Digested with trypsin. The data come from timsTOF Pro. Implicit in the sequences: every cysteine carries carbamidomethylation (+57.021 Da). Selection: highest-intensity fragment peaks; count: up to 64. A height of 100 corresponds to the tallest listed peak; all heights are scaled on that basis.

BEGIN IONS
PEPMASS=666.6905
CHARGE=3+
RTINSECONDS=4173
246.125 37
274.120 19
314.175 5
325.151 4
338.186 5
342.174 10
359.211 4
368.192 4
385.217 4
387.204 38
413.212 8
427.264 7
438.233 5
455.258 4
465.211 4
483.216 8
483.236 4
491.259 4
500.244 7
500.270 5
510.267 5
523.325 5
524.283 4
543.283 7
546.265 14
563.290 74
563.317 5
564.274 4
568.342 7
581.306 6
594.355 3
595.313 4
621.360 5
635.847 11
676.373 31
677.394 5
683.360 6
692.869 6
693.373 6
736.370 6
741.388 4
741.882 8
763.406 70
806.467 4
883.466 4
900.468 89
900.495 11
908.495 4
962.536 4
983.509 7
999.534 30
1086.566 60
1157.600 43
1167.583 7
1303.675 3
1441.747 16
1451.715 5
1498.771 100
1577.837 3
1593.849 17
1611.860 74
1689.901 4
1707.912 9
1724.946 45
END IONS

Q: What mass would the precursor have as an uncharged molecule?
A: 1997.050 Da, found by subtracting 1.00728 from the m/z and multiplying the difference by 3.

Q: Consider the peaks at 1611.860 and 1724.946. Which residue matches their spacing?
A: The distance between the peaks is 113.086, which fits the residue mass of leucine or isoleucine (L/I), 113.084.

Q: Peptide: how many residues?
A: It contains 18 residues.

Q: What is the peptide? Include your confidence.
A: CLLLGGNLASVHSLPQYR
Conf.: very high

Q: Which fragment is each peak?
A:
246.125 → a2
274.120 → b2
338.186 → y2
342.174 → internal LGGN
359.211 → a3
387.204 → b3
491.259 → y8-H2O^2+
500.270 → y8^2+
546.265 → y4-NH3
563.290 → y4
635.847 → y11^2+
676.373 → y5
692.869 → y12^2+
693.373 → y12^2+ iso1
741.388 → y14-NH3^2+
763.406 → y6
900.468 → y7
999.534 → b10
1086.566 → y9
1157.600 → y10
1441.747 → y13
1498.771 → y14
1593.849 → y15-H2O
1611.860 → y15
1707.912 → y16-NH3
1724.946 → y16

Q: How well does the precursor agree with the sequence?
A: We calculate m/z 666.6912, so the error is -1.0 ppm.

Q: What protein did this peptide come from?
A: Galactose-specific lectin nattectin-like (LOC123739381, A0ABM3EFB7, Salmo salar), residues 63 to 80; the same sequence is also encoded elsewhere (other genes: 3).

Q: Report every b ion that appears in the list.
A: b2, b3 and b10.

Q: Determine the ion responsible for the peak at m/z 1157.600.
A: The peak at m/z 1157.600 is y10: the last 10 residues (ASVHSLPQYR), charge 1+.